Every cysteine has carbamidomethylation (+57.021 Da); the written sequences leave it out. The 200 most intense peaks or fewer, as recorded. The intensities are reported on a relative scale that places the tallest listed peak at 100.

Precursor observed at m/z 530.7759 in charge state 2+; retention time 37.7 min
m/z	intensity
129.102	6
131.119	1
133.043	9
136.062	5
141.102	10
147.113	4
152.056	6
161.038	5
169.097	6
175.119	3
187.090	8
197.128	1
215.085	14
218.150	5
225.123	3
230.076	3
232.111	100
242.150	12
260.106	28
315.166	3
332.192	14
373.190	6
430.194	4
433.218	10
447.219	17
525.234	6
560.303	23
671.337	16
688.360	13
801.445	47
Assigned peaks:
* 147.11 = y1 +K
* 218.15 = y2 +A
* 332.19 = y3 +N
* 447.22 = y4 +D
* 560.30 = y5 +I
* 688.36 = y6 +Q
* 801.45 = y7 +L
* 260.11 = b2 +CV
* 373.19 = b3 +L
* 129.10 = y1-H2O
* 315.17 = y3-NH3
* 430.19 = y4-NH3
* 671.34 = y6-NH3
* 133.04 = a1
* 232.11 = a2
* 230.08 = DN internal
* 242.15 = LQ internal
Ranking:
- CVLQIDNAK (confidence 99%)
Modifications: only the fixed ones
Formula: C44H77N13O15S
Calculated mass: 1059.5383 Da
Error: -1.0 ppm
Share of listed intensity explained: 80%
Bond coverage: 7 of 8
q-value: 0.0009
Species: Homo sapiens
Precursor neutral mass: 1059.537 Da

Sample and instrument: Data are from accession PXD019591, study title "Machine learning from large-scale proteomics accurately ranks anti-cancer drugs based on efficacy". Sample organism: Homo sapiens. Sample conditions: material: cancer cell line. Peptides were generated by digestion with trypsin. The measurements were made on Q Exactive Plus.